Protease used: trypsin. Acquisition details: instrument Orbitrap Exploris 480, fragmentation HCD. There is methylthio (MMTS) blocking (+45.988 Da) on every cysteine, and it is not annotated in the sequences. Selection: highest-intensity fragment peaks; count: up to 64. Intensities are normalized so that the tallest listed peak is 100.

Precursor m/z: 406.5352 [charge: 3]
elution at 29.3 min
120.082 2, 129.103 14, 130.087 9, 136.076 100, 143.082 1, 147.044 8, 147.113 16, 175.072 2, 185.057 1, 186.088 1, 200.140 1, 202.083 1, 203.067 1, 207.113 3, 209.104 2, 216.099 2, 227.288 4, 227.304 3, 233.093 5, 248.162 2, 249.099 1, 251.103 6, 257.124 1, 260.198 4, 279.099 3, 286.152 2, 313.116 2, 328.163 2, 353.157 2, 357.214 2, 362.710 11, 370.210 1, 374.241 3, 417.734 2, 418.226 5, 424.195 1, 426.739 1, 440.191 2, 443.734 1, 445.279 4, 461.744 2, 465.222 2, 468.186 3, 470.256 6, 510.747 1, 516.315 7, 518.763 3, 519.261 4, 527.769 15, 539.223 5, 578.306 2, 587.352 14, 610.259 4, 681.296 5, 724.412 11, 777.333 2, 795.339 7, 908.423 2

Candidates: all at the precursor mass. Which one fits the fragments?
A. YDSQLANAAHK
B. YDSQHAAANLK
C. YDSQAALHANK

B, YDSQHAAANLK. Ion types: b and y; matched: 7 for A, 12 for B and 7 for C.

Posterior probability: 0.99
Peaks accounted for: 129.103 [y1-H2O], 130.087 [y1-NH3], 136.076 [immonium Y], 143.082 [int. AA], 147.113 [y1], 175.072 [int. DS-CO], 185.057 [int. DS-H2O], 186.088 [int. AN], 203.067 [int. DS], 209.104 [int. HA], 216.099 [int. SQ], 251.103 [a2], 257.124 [int. AAN], 260.198 [y2], 279.099 [b2], 328.163 [int. AAAN], 353.157 [int. SQH], 357.214 [y3-NH3], 362.710 [y7^2], 370.210 [int. AANL], 374.241 [y3], 418.226 [y8-NH3^2], 424.195 [int. SQHA], 426.739 [y8^2], 445.279 [y4], 461.744 [y9-NH3^2], 468.186 [int. DSQH], 470.256 [y9^2], 516.315 [y5], 518.763 [y10-H2O^2], 519.261 [y10-NH3^2], 527.769 [y10^2], 587.352 [y6], 724.412 [y7]